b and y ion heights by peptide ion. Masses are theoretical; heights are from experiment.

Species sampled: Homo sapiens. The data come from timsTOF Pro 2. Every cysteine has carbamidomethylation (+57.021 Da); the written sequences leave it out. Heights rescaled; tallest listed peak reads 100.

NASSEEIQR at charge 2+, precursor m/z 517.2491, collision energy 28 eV
303.178 100 y2
416.262 94 y3
489.194 61 b5
545.304 79 y4
674.347 78 y5
731.321 71 b7
761.379 44 y6
848.411 91 y7
919.448 65 y8

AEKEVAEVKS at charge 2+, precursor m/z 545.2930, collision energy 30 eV
234.145 100 y2
333.213 30 y3
458.225 96 b4
557.293 50 b5
632.361 76 y6
757.373 53 b7
761.404 63 y7
856.441 66 b8
889.499 14 y8

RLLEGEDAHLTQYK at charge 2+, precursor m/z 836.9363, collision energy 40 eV
310.176 48 y2
438.235 61 y3
512.319 38 b4
539.282 100 y4
652.366 74 y5
789.425 51 y6
813.410 44 b7
860.462 46 y7
884.447 95 b8
1021.506 55 b9
1134.590 39 b10
1235.638 96 b11
1290.596 46 y11

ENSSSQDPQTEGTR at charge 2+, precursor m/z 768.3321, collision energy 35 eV
331.125 58 b3
333.188 100 y3
418.157 78 b4
462.231 49 y4
505.189 62 b5
563.278 74 y5
691.337 71 y6
748.274 72 b7
788.390 84 y7
903.417 81 y8
973.386 64 b9
1031.475 14 y9
1118.507 51 y10
1205.539 40 y11

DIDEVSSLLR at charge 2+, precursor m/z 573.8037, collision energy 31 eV
229.118 36 b2
344.145 29 b3
401.287 14 y3
473.188 25 b4
488.319 23 y4
572.256 30 b5
575.351 81 y5
659.288 15 b6
674.420 42 y6
803.462 33 y7
918.489 100 y8
972.488 24 b9
1031.573 19 y9

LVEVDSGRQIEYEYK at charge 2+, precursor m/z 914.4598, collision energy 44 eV
310.176 100 y2
439.219 79 y3
602.282 85 y4
643.330 44 b6
731.325 87 y5
1097.595 85 b10
1226.638 59 b11
1387.649 67 y11
1518.743 50 b13

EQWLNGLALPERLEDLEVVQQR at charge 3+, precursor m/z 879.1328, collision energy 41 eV
444.188 32 b3
530.305 43 y4
557.272 45 b4
629.373 55 y5
671.315 37 b5
728.336 100 b6
758.416 56 y6
805.928 55 y13^2+
841.420 64 b7
862.471 49 y14^2+
871.500 26 y7
897.989 33 y15^2+
912.457 44 b8
954.531 48 y16^2+
983.042 75 y17^2+
986.527 41 y8
1025.542 22 b9
1040.063 40 y18^2+
1096.605 36 y19^2+
1115.569 43 y9
1189.645 56 y20^2+

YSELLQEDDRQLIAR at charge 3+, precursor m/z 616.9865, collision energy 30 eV
251.103 78 b2
359.240 31 y3
380.145 70 b3
436.259 60 y7^2+
558.294 59 y9^2+
606.313 26 b5
622.323 100 y10^2+
678.865 78 y11^2+
735.407 44 y12^2+
799.928 87 y13^2+
843.444 40 y14^2+